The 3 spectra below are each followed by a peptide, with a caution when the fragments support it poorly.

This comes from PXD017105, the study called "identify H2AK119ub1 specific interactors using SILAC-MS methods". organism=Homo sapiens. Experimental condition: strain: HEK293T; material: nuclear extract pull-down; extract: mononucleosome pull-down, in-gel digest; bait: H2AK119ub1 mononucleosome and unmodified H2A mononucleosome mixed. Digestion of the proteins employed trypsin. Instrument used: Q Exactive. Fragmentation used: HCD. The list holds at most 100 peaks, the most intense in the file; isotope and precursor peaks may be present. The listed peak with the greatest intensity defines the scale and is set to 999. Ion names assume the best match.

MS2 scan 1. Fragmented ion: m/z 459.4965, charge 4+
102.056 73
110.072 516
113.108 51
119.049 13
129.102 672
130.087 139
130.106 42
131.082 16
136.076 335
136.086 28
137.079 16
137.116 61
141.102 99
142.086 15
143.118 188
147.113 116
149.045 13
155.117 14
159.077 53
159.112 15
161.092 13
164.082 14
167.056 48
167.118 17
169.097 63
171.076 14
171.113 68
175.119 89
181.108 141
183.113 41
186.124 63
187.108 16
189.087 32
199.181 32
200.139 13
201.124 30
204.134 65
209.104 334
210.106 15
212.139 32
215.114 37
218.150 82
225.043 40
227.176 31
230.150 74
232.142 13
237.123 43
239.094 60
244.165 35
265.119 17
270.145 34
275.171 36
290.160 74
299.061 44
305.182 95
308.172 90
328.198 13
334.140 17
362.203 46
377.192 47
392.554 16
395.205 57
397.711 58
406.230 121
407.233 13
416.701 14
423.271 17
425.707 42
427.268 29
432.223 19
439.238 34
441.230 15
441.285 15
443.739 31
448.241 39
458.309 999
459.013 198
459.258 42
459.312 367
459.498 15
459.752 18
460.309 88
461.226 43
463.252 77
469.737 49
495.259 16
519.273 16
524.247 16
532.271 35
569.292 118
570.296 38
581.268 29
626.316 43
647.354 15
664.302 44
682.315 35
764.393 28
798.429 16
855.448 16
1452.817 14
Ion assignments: 129.102 y1-H2O, 110.072 imm. H, 136.076 imm. Y, 209.104 b2, 143.118 internal AV-CO, 181.108 a2, 130.087 y1-NH3, 406.230 y4, 569.292 y5, 147.113 y1, 305.182 y3, 308.172 b3, 218.150 y2, 290.160 b3-H2O, 230.150 internal TK, 102.056 imm. E, 171.113 internal AV, 169.097 internal VS-H2O, 395.205 b4, 159.077 internal GT, 469.737 b9^2, 377.192 b4-H2O, 664.302 b7-H2O, 237.123 internal YT-CO, 461.226 b9-NH3^2, 130.106 y1-H2O 13C, 425.707 b8-NH3^2, 570.296 y5 13C, 682.315 b7, 212.139 internal TK-H2O, 189.087 internal TS, 201.124 y2-NH3, 581.268 b6, 459.752 p^4 13C, 265.119 internal YT, 187.108 internal VS, 131.082 internal GT-CO, 524.247 b5, 519.273 b10^2, 798.429 y7, 137.079 imm. Y 13C, 459.498 p^4, 210.106 b2 13C, 159.112 internal VS-CO, 171.076 internal TS-H2O, 407.233 y4 13C, 200.139 y2-H2O, 161.092 internal TS-CO
Peptide call: HAVSEGTK[Carbamidomethyl]AVTKYTSAK
Estimated confidence: tentative, 60%
Next best: HAVSEGTKAVTK[Carbamidomethyl]YTSAK, doubtful, 10%; other, doubtful, 30%

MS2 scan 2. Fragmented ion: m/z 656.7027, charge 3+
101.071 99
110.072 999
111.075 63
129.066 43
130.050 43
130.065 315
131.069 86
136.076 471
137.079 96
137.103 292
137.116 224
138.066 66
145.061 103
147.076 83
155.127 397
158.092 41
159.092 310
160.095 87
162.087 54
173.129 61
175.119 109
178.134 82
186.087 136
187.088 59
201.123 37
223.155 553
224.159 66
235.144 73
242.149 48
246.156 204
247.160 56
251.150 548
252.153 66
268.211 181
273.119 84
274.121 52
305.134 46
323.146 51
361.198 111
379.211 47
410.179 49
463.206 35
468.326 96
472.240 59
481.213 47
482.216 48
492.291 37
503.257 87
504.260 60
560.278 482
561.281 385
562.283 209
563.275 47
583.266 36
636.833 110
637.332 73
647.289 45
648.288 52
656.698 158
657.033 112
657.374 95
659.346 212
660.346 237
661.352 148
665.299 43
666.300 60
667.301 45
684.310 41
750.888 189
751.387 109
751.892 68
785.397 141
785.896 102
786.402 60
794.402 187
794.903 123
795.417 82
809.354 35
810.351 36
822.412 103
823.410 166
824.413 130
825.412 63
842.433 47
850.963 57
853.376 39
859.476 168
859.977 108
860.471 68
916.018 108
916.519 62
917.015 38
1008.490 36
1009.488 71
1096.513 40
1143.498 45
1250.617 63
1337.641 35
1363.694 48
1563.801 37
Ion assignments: 110.072 imm. H, 223.155 a2, 251.150 b2, 155.127 y1, 137.116 y1-H2O, 750.888 b13^2, 794.402 b14^2, 268.211 y2, 859.476 y15^2, 656.698 p^3, 785.397 b14-H2O^2, 794.903 b14^2 13C, 657.033 p^3 13C, 361.198 b3-H2O, 636.833 b11^2, 751.387 b13^2 13C, 859.977 y15^2 13C, 916.018 y16^2, 785.896 b14-H2O^2 13C, 101.071 imm. Q, 468.326 y4, 637.332 b11^2 13C, 751.892 b13^2 13C2, 224.159 a2 13C, 252.153 b2 13C, 111.075 imm. H 13C, 916.519 y16^2 13C, 786.402 b14-H2O^2 13C2, 850.963 y15-NH3^2, 842.433 b15-NH3^2, 379.211 b3, 917.015 y16^2 13C2, 492.291 b4
Peptide call: HLQLAIR[Label:13C(6)15N(4)]GDEELDSLIK[Label:13C(6)15N(2)]
Estimated confidence: confident, 99%
Chemical formula: C73[13C]12H144N18[15N]6O28

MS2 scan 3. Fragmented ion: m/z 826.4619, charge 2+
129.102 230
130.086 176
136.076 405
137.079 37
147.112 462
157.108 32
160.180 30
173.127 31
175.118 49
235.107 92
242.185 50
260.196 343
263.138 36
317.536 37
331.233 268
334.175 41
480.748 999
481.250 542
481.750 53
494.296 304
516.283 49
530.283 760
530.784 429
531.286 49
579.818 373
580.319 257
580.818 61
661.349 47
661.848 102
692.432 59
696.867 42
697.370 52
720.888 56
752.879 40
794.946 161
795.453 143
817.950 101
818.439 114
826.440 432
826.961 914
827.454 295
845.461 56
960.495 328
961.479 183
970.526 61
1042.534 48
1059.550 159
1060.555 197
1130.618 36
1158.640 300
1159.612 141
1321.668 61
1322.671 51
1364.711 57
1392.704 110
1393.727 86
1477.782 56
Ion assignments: 480.748 b8^2, 530.283 b9^2, 481.250 b8^2 13C, 147.112 y1, 530.784 b9^2 13C, 136.076 imm. Y, 579.818 b10^2, 260.196 y2, 960.495 b8, 494.296 y4, 331.233 y3, 580.319 b10^2 13C, 129.102 y1-H2O, 1060.555 b9 13C, 130.086 y1-NH3, 1059.550 b9, 817.950 p-NH3^2, 235.107 internal YA, 580.818 b10^2 13C2, 692.432 y6, 845.461 b7, 481.750 b8^2 13C2, 697.370 b12^2 13C, 242.185 y2-H2O, 531.286 b9^2 13C2, 1042.534 b9-NH3, 661.349 b11^2, 696.867 b12^2, 334.175 internal VYA, 137.079 imm. Y 13C, 263.138 internal VY
Peptide call: RK[Carbamidomethyl]TVTAMDVVYALK
Estimated confidence: tentative, 40%
Next best: RKTVTAM[Carbamidomethyl]DVVYALK, doubtful, 30%; other, doubtful, 30%